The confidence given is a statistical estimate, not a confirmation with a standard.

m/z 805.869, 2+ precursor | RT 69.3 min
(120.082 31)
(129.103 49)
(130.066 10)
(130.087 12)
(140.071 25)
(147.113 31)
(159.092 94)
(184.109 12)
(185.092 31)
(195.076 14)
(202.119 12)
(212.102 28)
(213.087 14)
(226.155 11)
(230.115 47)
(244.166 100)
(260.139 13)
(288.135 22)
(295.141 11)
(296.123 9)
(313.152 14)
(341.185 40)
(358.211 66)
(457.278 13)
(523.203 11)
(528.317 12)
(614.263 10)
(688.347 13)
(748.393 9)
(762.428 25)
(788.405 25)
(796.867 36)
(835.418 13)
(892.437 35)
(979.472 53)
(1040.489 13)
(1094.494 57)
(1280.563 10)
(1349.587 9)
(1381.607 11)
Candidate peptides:
- QTTWDSGFC[Carbamidomethyl]AVNPK (prob. 99%)
Modified residues: carbamidomethylation on C9
Chemical formula: C70H103N19O23S
Calculated monoisotopic mass: 1609.7195 Da
Matched intensity: 81%
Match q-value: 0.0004
Taxon: Homo sapiens
Precursor neutral mass: 1609.723 Da
Termini: one end was not made by the enzyme
Residues whose order the peaks leave open: Q1-T2
Fragment annotation: 147.113 is y1 +K; 244.166 is y2 +P; 358.211 is y3 +N; 457.278 is y4 +V; 528.317 is y5 +A; 688.347 is y6 +C[Carbamidomethyl]; 835.418 is y7 +F; 892.437 is y8 +G; 979.472 is y9 +S; 1094.494 is y10 +D; 1280.563 is y11 +W; 1381.607 is y12 +T; 230.115 is b2 +QT; 129.103 is y1-H2O; 130.087 is y1-NH3; 226.155 is y2-H2O; 341.185 is y3-NH3; 212.102 is b2-H2O; 213.087 is b2-NH3; 313.152 is b3-H2O; 614.263 is b5-H2O; 202.119 is a2; 796.867 is prec-H2O 2+; 260.139 is internal TW-CO; 288.135 is internal TW; 120.082 is imm(F); 159.092 is imm(W)

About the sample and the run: Taxon: Homo sapiens. The sample: material: brain tumor tissue; clinical group: meningioma. The sample was digested using trypsin. Spectra were recorded on Q Exactive using HCD fragmentation.